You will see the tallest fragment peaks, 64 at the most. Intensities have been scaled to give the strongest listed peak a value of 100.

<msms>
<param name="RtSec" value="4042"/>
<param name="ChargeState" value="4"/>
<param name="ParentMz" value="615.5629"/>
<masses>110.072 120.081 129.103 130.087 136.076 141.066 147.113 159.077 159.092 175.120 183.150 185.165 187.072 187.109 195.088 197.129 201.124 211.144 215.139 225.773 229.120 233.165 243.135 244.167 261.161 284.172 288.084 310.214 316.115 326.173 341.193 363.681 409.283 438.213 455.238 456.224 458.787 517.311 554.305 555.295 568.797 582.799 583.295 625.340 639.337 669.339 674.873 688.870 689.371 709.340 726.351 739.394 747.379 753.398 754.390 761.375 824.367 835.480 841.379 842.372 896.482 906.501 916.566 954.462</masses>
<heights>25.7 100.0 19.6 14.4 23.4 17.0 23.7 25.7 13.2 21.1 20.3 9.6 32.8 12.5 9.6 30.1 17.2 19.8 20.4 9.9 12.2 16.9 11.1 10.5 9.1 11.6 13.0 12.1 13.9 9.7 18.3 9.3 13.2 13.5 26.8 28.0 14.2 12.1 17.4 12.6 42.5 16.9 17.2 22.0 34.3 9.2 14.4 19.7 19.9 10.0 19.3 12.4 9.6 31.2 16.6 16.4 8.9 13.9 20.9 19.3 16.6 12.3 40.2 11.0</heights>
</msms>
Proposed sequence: GEELFTGVVPILVELDGDVNGHK, carrying a sodium ion in place of a proton (+21.982 Da) at an undetermined site [40%]
Peaks accounted for:
110.072 imm(H)
120.081 imm(F)
129.103 y1-H2O
130.087 y1-NH3
147.113 y1
159.077 a2
187.072 b2
284.172 y2
288.084 DGD internal
310.214 VPI internal
341.193 y3
363.681 y7 2+
409.283 VVPI internal
438.213 y4-NH3
455.238 y4
554.305 y5
639.337 y12-H2O 2+
669.339 y6
726.351 y7
753.398 y14 2+
841.379 y8
954.462 b9

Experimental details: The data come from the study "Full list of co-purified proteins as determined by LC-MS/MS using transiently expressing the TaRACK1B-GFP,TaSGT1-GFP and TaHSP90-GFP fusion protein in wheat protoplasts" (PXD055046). The biological source of the sample is Triticum aestivum. GFP-tagged wheat proteins TaRACK1B, TaSGT1 and TaHSP90 were transiently expressed in wheat protoplasts and immunoprecipitated to identify their co-purifying interacting proteins by LC-MS/MS. Each run holds the pull-down of one bait protein. Protein digestion was performed with trypsin. Ions fragmented via HCD.